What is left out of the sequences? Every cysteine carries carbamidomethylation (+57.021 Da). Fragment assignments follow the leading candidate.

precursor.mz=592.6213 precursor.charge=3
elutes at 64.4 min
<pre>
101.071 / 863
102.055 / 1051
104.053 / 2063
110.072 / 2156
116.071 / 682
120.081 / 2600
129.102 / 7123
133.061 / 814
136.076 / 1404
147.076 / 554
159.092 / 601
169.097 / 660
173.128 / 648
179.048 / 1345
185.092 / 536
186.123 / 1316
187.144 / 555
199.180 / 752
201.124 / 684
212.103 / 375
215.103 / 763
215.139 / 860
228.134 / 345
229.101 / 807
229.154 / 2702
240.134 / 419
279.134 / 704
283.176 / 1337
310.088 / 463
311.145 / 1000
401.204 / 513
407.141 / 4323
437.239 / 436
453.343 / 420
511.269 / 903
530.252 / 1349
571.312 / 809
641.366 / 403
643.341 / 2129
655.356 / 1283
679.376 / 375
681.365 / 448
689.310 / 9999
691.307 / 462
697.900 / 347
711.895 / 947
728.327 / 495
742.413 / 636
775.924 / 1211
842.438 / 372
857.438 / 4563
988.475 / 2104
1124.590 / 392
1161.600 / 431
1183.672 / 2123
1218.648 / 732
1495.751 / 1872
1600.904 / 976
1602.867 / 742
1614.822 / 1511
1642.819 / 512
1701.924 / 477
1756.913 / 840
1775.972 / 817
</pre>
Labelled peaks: 179.048 is y1 | 310.088 is y2 | 407.141 is y3 | 689.310 is y6 | 530.252 is b6 | 643.341 is b7 | 742.413 is b8 | 857.438 is b9 | 988.475 is b10 | 283.176 is PGK internal | 511.269 is PGKPM internal | 104.053 is imm M
Possible sequences:
1. KSGDAAIVDMVPGKPMC (very strong)
PTMs: only the fixed ones | Chemical formula: C74H126N20O24S3 | Theoretical neutral mass: 1774.8416 Da | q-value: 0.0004 | Source protein: Elongation factor 1-alpha 1 (Eef1a1, P10126) | Residues: 395-411 | Species: Mus musculus | Observed mass: 1774.842 Da | Order not fixed by the main ion series: K1-A6, P12-K14

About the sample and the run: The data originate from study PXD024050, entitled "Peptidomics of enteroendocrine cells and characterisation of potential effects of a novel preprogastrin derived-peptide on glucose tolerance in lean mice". The sample was taken from Mus musculus. These peptides were analyzed without prior protease digestion. Spectra from Q Exactive.